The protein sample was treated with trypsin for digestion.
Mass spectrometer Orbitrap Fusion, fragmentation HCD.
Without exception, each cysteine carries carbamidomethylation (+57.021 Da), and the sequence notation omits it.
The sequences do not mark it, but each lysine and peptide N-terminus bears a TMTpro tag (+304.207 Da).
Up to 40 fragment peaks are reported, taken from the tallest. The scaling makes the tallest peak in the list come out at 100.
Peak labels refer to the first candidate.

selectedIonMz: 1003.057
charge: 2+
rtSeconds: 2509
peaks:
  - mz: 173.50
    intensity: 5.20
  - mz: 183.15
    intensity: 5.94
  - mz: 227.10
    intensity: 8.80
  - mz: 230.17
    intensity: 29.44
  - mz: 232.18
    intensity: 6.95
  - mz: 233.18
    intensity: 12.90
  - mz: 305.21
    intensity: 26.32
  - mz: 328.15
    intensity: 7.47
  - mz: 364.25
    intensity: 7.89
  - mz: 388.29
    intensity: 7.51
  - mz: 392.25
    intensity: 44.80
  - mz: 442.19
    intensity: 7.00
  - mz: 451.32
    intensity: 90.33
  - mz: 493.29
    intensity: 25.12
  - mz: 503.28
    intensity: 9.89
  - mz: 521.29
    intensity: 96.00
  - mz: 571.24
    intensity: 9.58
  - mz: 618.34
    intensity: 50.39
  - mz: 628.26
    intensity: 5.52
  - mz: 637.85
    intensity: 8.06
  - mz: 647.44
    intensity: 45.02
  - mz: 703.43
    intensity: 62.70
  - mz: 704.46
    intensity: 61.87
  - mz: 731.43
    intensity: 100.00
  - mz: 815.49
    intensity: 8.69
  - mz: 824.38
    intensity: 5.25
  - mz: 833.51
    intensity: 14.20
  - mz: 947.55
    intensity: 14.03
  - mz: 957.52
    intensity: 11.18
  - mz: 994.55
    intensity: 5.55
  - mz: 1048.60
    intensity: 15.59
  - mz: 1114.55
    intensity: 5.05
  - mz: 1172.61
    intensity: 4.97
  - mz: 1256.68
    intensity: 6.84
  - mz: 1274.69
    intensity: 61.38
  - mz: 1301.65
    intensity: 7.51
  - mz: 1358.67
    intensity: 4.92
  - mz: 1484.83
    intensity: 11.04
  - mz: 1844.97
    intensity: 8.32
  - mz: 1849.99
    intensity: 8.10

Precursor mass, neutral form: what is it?
Taking the proton mass 1.00728 off the m/z and then multiplying by 2 gives 2004.099 Da.

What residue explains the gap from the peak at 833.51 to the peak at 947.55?
The spacing comes out at 114.04. That corresponds to asparagine (N), residue mass 114.04.

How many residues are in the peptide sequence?
13 residues long.

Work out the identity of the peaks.
- int. EP, 227.10
- cleaved tag, 305.21
- int. PET, 328.15
- a1, 364.25
- b1, 392.25
- int. PETN, 442.19
- y1, 451.32
- a2, 493.29
- b2-H2O, 503.28
- b2, 521.29
- int. PETNE, 571.24
- b3, 618.34
- int. PETNEG, 628.26
- y9^2, 637.85
- y3, 647.44
- a4, 703.43
- y4, 704.46
- b4, 731.43
- y5-H2O, 815.49
- y5, 833.51
- y6, 947.55
- b6, 957.52
- precursor-NH3^2, 994.55
- y7, 1048.60
- b8, 1172.61
- y9-H2O, 1256.68
- y9, 1274.69
- b9, 1301.65
- b10, 1358.67
- y11, 1484.83

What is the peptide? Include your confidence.
SEPIPETNEGPVK
ID confidence: 99%
Next best: none

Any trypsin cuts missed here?
No site was missed.